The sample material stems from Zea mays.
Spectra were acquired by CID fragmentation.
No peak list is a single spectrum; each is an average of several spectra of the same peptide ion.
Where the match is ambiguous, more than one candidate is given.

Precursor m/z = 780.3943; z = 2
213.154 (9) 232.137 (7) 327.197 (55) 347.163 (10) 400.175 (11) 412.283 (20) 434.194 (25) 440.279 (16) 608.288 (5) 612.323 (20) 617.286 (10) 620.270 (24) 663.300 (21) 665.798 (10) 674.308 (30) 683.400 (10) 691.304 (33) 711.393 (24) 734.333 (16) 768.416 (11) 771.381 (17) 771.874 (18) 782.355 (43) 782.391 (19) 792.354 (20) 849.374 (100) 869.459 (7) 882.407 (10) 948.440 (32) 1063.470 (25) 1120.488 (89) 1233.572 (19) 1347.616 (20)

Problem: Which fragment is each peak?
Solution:
ion	m/z
y2 +GR	232.137
y3 +N(deam)	347.163
y4 +S	434.194
y5 +W	620.270
y6 +A	691.304
y7 +T	792.354
y8 +G	849.374
y9 +V	948.440
y10 +D	1063.470
y11 +G	1120.488
y12 +I	1233.572
y12(2+)	617.286
y13 +N	1347.616
y13(2+)	674.308
b2 +LV	213.154
b3 +N	327.197
b4 +I	440.279
b6 +GD	612.323
b7 +V	711.393
b8 +G	768.416
b9 +T	869.459
y12-H2O(2+)	608.288
y13-NH3(2+)	665.798
a4	412.283
a7	683.400
p-H2O(2+)	771.381
p-NH3(2+)	771.874
internal NIGD	400.175

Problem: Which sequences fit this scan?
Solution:
- LVNIGDVGTAWSN(deam)GR, 99%

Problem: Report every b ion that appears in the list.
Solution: b2, b3, b4, b6, b7, b8 and b9.

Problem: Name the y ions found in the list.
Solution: y2, y3, y4, y5, y6, y7, y8, y9, y10, y11, y12 and y13.

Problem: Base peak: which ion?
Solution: m/z: 849.374 | Ion: y8 | Description: the last 8 residues (GTAWSNGR), charge 1+

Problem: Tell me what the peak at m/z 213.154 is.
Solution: Identity of m/z 213.154: b2 - the first 2 residues (LV), charge 1+.